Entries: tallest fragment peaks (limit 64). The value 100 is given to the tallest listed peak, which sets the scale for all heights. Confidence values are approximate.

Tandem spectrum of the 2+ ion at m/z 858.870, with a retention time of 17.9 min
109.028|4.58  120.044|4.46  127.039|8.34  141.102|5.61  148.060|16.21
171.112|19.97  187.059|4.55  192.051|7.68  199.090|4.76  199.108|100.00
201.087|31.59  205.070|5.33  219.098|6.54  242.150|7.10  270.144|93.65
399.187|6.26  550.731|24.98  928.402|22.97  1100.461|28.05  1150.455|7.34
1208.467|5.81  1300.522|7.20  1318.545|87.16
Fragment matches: 148.060 = y1 | 219.098 = y2 | 1150.455 = y12 | 1318.545 = y14 | 199.108 = b2 | 270.144 = b3 | 399.187 = b4 | 201.087 = y2-H2O | 1300.522 = y14-H2O | 171.112 = a2 | 242.150 = a3
Shortlist:
- [Formyl]-AVAEPASTRDGAGDGDAE [tentative]

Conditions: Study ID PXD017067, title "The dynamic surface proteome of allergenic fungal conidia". Proteolytic enzyme: trypsin. Note that the instrument was Q Exactive.